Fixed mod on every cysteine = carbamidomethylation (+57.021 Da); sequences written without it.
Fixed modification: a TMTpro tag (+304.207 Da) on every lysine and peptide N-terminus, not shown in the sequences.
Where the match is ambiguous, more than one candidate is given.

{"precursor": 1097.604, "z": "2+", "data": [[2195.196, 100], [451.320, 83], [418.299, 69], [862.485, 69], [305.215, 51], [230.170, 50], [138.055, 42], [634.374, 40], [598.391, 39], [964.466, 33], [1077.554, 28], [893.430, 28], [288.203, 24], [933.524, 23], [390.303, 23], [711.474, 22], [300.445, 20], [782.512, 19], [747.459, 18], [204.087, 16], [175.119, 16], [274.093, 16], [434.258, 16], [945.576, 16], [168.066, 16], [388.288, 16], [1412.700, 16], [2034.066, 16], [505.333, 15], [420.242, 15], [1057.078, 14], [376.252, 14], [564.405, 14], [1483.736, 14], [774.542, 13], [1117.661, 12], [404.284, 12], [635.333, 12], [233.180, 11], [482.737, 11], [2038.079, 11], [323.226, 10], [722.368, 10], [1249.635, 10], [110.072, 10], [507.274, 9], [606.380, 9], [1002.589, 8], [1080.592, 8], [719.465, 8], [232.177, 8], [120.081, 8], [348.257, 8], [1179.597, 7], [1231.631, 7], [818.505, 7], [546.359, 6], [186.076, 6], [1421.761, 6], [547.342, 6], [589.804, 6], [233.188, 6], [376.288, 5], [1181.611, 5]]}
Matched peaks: 451.320 (y1), 598.391 (y2), 711.474 (y3), 782.512 (y4), 945.576 (y5), 1117.661 (y7), 420.242 (b1), 507.274 (b2), 635.333 (b3), 722.368 (b4), 893.430 (b6), 964.466 (b7), 1077.554 (b8), 1249.635 (b10), 1412.700 (b11), 1483.736 (b12), 1231.631 (b10-H2O), 120.081 (imm(F)), 305.215 (intact tag)
Proposed peptides:
- N[+0.9840]SQSGNALTAYALFK | 99%
PTMs: deamidation on N1 | Molecular formula: C86[13C]14H158N20[15N]4O30 | Calculated mass: 2193.1927 Da | Explained intensity: 34% | Cleavages seen: 12 of 14 | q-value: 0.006 | Source protein: Protein FAM210A (FAM210A, Q96ND0) | Precursor neutral mass: 2193.193 Da | Order not fixed by the main ion series: G5-N6, T9-A10

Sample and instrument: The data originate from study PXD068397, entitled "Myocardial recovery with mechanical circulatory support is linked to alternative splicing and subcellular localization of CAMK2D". The analysed material came from Homo sapiens. For digestion, trypsin was used. MS instrument: Q Exactive HF-X. The peak lists were processed by MaxQuant, which moves fragments of known charge to their 1+ m/z.